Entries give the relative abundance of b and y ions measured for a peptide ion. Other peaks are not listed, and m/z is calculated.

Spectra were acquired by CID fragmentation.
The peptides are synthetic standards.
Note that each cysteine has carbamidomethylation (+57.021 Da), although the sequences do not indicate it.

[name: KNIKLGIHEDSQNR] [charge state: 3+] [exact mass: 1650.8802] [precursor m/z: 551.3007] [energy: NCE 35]
m/z (Th), INTENSITY, label
209.114, 1, y3 2+
356.229, 3, b3
417.220, 1, y3
443.194, 29, y7 2+
452.790, 15, b8 2+
484.324, 2, b4
499.736, 3, y8 2+
504.252, 20, y4
517.311, 10, b9 2+
528.247, 9, y9 2+
574.825, 5, b10 2+
584.789, 13, y10 2+
597.408, 2, b5
618.341, 1, b11 2+
619.279, 19, y5
648.836, 26, y11 2+
682.370, 1, b12 2+
705.378, 31, y12 2+
739.392, 2, b13 2+
748.322, 28, y6
762.400, 100, y13 2+
767.514, 9, b7
885.381, 6, y7
1055.486, 5, y9
1168.571, 3, y10
END

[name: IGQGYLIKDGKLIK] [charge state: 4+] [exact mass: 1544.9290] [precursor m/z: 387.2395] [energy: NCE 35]
m/z (Th), INTENSITY, label
147.113, 1, y1
171.113, 3, b2
279.702, 55, y5 2+
299.171, 1, b3
343.234, 1, y9 3+
373.281, 4, y3
401.263, 2, y7 2+
416.596, 8, y11 3+
457.805, 5, y8 2+
459.282, 19, y12 3+
467.282, 24, b13 3+
478.289, 100, y13 3+
494.777, 55, b9 2+
514.347, 5, y9 2+
519.256, 2, b5
587.335, 1, b11 2+
595.879, 1, y10 2+
624.390, 24, y11 2+
END

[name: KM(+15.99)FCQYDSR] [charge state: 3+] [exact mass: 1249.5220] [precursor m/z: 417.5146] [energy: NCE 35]
m/z (Th), INTENSITY, label
175.119, 2, y1
189.093, 1, y3 2+
212.107, 4, b3 2+
262.151, 23, y2
270.624, 16, y4 2+
276.138, 7, b2
292.122, 16, b4 2+
334.654, 11, y5 2+
356.151, 62, b5 2+
377.178, 100, y3
414.669, 3, y6 2+
423.206, 17, b3
437.683, 72, b6 2+
488.203, 9, y7 2+
495.196, 16, b7 2+
538.712, 2, b8 2+
540.241, 75, y4
561.721, 4, y8 2+
583.237, 19, b4
668.300, 7, y5
711.295, 18, b5
END

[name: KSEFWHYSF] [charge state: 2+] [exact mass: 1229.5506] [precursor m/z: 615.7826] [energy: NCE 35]
m/z (Th), INTENSITY, label
216.134, 2, b2
253.118, 13, y2
277.124, 2, y4 2+
345.177, 3, b3
370.164, 2, y5 2+
408.195, 24, b6 2+
416.182, 8, y3
443.698, 1, y6 2+
489.727, 33, b7 2+
492.245, 9, b4
508.219, 2, y7 2+
533.243, 100, b8 2+
551.735, 5, y8 2+
553.241, 19, y4
678.325, 12, b5
739.320, 9, y5
815.383, 42, b6
886.388, 7, y6
978.447, 22, b7
1015.431, 5, y7
1065.479, 4, b8
1102.463, 23, y8
END

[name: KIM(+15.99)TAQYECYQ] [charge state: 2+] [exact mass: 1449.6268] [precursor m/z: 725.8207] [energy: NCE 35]
m/z (Th), INTENSITY, label
242.186, 1, b2
310.140, 43, y2
389.222, 13, b3
426.718, 1, b7 2+
470.170, 51, y3
490.269, 10, b4
491.239, 3, b8 2+
561.307, 58, b5
571.254, 6, b9 2+
599.213, 29, y4
652.786, 39, b10 2+
689.365, 89, b6
762.276, 81, y5
852.428, 66, b7
890.335, 62, y6
961.372, 12, y7
981.471, 100, b8
1062.420, 24, y8
1141.502, 82, b9
1209.455, 8, y9
1304.565, 97, b10
END

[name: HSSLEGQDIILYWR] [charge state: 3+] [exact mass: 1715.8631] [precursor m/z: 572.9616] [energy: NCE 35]
m/z (Th), INTENSITY, label
175.119, 2, y1
225.098, 1, b2
277.632, 1, b5 2+
319.176, 6, y4 2+
361.198, 19, y2
370.172, 2, b7 2+
375.719, 12, y5 2+
425.214, 3, b4
427.686, 12, b8 2+
432.261, 7, y6 2+
484.228, 69, b9 2+
524.262, 66, y3
540.770, 100, b10 2+
553.803, 2, y8 2+
554.257, 24, b5
582.314, 11, y9 2+
597.312, 81, b11 2+
611.278, 2, b6
637.346, 57, y4
678.843, 36, b12 2+
703.377, 1, y11 2+
739.337, 5, b7
750.430, 54, y5
771.883, 15, b13 2+
790.409, 11, y13 2+
854.364, 23, b8
863.514, 2, y6
967.448, 21, b9
978.541, 2, y7
1080.532, 8, b10
1193.616, 1, b11
END

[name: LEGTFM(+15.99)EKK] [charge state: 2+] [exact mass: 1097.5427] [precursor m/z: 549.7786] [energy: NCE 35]
m/z (Th), INTENSITY, label
243.134, 25, b2
275.208, 23, y2
276.147, 2, y4 2+
300.155, 3, b3
401.203, 3, b4
404.250, 2, y3
428.715, 62, y7 2+
493.237, 25, y8 2+
695.307, 1, b6
698.354, 18, y5
799.402, 7, y6
824.349, 18, b7
856.423, 100, y7
952.444, 11, b8
985.466, 5, y8
END

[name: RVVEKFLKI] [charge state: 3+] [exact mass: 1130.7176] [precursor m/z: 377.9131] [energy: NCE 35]
m/z (Th), INTENSITY, label
128.592, 33, b2 2+
132.102, 11, y1
242.648, 3, b4 2+
256.177, 5, b2
260.197, 34, y2
306.695, 3, b5 2+
324.726, 20, y5 2+
355.245, 28, b3
373.281, 3, y3
389.247, 5, y6 2+
436.771, 16, b7 2+
484.288, 52, b4
500.819, 100, b8 2+
520.349, 43, y4
612.383, 20, b5
648.444, 5, y5
759.451, 3, b6
872.535, 8, b7
END

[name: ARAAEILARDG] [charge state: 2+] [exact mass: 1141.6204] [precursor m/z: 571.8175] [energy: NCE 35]
m/z (Th), INTENSITY, label
191.066, 2, y2
228.146, 10, b2
266.148, 1, y5 2+
299.183, 4, b3
347.167, 5, y3
363.219, 2, b7 2+
370.220, 5, b4
398.737, 2, b8 2+
418.204, 11, y4
458.248, 3, y9 2+
476.788, 42, b9 2+
499.262, 42, b5
531.289, 22, y5
534.301, 100, b10 2+
536.299, 10, y10 2+
612.346, 22, b6
644.373, 40, y6
725.430, 37, b7
773.415, 16, y7
796.468, 23, b8
844.452, 25, y8
915.489, 57, y9
END

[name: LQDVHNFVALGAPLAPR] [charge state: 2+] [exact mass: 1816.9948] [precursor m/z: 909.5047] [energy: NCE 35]
m/z (Th), INTENSITY, label
272.172, 7, y2
343.209, 6, y3
357.177, 9, b3
397.748, 1, y8 2+
456.245, 3, b4
477.246, 1, b8 2+
512.764, 1, b9 2+
553.346, 83, y5
556.335, 2, y11 2+
569.306, 4, b10 2+
593.304, 19, b5
597.817, 3, b11 2+
613.356, 3, y12 2+
624.383, 24, y6
681.404, 100, y7
707.347, 17, b6
731.420, 34, y14 2+
738.404, 7, b14 2+
773.922, 2, b15 2+
788.933, 22, y15 2+
794.488, 45, y8
822.449, 2, b16 2+
852.963, 2, y16 2+
854.416, 30, b7
865.525, 80, y9
953.484, 33, b8
964.594, 50, y10
1024.521, 27, b9
1111.662, 38, y11
1137.605, 51, b10
1194.627, 21, b11
1225.705, 46, y12
1265.664, 58, b12
1362.716, 42, b13
1461.833, 4, y14
1475.801, 8, b14
1546.838, 13, b15
1576.859, 6, y15
1643.890, 1, b16
END

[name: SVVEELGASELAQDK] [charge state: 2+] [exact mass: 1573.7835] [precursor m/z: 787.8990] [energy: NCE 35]
m/z (Th), INTENSITY, label
262.140, 9, y2
286.176, 4, b3
390.198, 16, y3
415.219, 5, b4
431.219, 2, y8 2+
461.235, 43, y4
516.272, 3, y10 2+
544.261, 10, b5
574.320, 27, y5
580.793, 4, y11 2+
645.315, 11, y12 2+
657.345, 35, b6
694.849, 24, y13 2+
703.362, 27, y6
714.367, 19, b7
744.383, 19, y14 2+
790.394, 1, y7
861.431, 32, y8
872.436, 12, b9
918.453, 100, y9
1001.479, 9, b10
1031.537, 26, y10
1114.563, 32, b11
1160.579, 15, y11
1185.600, 25, b12
1289.622, 11, y12
1313.658, 19, b13
1388.690, 3, y13
1428.685, 8, b14
END

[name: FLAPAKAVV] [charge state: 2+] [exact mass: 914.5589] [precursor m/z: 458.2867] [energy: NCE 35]
m/z (Th), INTENSITY, label
261.160, 68, b2
288.192, 1, y3
292.692, 4, y6 2+
328.211, 12, y7 2+
332.197, 52, b3
399.747, 25, b8 2+
584.377, 82, y6
628.382, 2, b6
655.414, 100, y7
699.419, 4, b7
768.498, 1, y8
798.487, 33, b8
END

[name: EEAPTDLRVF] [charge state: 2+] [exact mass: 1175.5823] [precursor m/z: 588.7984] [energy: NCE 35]
m/z (Th), INTENSITY, label
166.086, 1, y1
259.092, 4, b2
265.155, 7, y2
330.130, 8, b3
421.256, 32, y3
424.237, 100, y7 2+
427.182, 2, b4
456.725, 2, b8 2+
459.756, 27, y8 2+
506.259, 13, b9 2+
524.277, 2, y9 2+
534.340, 24, y4
643.257, 2, b6
649.367, 12, y5
750.414, 6, y6
756.341, 3, b7
847.467, 37, y7
912.442, 2, b8
918.504, 10, y8
1011.511, 3, b9
END

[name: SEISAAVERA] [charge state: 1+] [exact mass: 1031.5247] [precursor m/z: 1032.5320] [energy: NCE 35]
m/z (Th), INTENSITY, label
375.199, 1, y3
417.198, 1, b4
474.267, 2, y4
545.304, 5, y5
559.272, 5, b6
616.341, 6, y6
658.341, 2, b7
703.373, 7, y7
787.383, 5, b8
816.457, 100, y8
943.484, 46, b9
END